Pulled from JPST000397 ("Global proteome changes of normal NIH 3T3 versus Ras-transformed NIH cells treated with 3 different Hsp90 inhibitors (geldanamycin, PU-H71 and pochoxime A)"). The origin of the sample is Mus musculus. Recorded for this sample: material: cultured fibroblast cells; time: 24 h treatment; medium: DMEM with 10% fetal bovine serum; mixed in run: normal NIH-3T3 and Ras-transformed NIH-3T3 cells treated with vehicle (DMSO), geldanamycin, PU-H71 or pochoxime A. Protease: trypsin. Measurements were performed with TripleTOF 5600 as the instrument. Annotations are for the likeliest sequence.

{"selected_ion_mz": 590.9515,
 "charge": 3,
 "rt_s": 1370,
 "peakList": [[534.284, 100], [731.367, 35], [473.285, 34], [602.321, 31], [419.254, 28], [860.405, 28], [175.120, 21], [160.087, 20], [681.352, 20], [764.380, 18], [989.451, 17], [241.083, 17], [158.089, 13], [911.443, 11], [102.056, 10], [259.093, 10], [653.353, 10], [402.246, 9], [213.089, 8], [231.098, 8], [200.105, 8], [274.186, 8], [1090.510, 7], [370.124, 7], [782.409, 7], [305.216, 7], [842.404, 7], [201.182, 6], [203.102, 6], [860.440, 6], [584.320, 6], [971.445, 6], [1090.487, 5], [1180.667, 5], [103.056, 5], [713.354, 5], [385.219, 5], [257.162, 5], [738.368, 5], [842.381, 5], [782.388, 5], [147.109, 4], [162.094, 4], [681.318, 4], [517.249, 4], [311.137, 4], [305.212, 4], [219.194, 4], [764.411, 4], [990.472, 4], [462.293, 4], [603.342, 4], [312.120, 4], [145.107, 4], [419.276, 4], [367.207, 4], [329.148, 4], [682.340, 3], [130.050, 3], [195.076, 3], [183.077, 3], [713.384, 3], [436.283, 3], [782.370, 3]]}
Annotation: [(175.120, "y1"), (274.186, "y2"), (402.246, "y3"), (473.285, "y4"), (602.321, "y5"), (731.367, "y6"), (860.405, "y7"), (989.451, "y8"), (1090.510, "y9"), (419.254, "b1"), (534.284, "b2"), (681.352, "b3"), (782.409, "b4"), (911.443, "b5"), (158.089, "y1-NH3"), (257.162, "y2-NH3"), (385.219, "y3-NH3"), (584.320, "y5-H2O"), (713.354, "y6-H2O"), (842.404, "y7-H2O"), (971.445, "y8-H2O"), (517.249, "b2-NH3"), (764.380, "b4-H2O"), (653.353, "a3"), (200.105, "int. AQ"), (203.102, "int. TE-CO"), (213.089, "int. TE-H2O"), (231.098, "int. TE"), (241.083, "int. EE-H2O"), (259.093, "int. EE"), (311.137, "int. EAQ-H2O"), (329.148, "int. EAQ"), (102.056, "Imm-E"), (305.212, "cleaved tag")]
Possible peptides:
  (itraq8)-NDFTEEEEAQVR, probability 99%
Theoretical neutral mass: 1769.8375 Da
Mass error: -2.7 ppm
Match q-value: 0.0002
Protein match: S-phase kinase-associated protein 1 (Skp1, Q9WTX5)
Position in protein: 143-154
Neutral mass: 1769.833 Da
Residues the ladder does not order: none